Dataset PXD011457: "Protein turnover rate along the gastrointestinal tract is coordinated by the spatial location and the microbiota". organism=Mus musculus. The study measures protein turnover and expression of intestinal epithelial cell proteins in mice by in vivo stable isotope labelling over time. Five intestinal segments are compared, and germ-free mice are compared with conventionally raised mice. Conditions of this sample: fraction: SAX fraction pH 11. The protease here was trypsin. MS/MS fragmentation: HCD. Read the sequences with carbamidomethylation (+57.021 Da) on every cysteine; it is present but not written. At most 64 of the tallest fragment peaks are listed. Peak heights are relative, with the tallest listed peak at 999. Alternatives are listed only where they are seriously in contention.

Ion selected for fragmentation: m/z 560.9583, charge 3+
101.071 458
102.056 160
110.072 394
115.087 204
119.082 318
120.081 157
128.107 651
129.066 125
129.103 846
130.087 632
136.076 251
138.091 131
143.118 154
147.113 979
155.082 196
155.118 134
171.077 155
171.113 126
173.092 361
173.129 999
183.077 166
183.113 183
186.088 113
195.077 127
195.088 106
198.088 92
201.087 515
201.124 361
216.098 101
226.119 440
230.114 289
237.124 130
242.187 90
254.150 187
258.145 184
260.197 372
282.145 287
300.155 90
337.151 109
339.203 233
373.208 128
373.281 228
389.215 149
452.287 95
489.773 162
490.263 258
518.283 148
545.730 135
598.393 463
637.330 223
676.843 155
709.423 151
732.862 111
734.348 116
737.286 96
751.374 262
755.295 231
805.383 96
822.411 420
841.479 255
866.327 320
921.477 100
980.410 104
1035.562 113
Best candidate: VTQSTEGHDQPQLIK
Probability: 0.99
Alternative assignments: none found
Chemical formula: C71H117N21O26
Theoretical neutral mass: 1679.8479 Da
Error: +3.1 ppm
Bonds covered: 9 of 14
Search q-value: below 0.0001
Measured neutral mass: 1679.853 Da
Order taken from the database: V1-T2, S4-E6, D9-Q10, P11-Q12
Ions assigned: 101.071 -> Imm-Q; 102.056 -> Imm-E; 110.072 -> Imm-H; 129.103 -> y1-H2O; 130.087 -> y1-NH3; 147.113 -> y1; 173.129 -> a2; 183.113 -> b2-H2O; 201.124 -> b2; 242.187 -> y2-H2O; 260.197 -> y2; 339.203 -> internal-PQL; 373.281 -> y3; 452.287 -> internal-PQLI; 489.773 -> y8^2; 518.283 -> y9^2; 598.393 -> y5; 676.843 -> y12^2; 709.423 -> y6-NH3; 841.479 -> y7; 1035.562 -> y9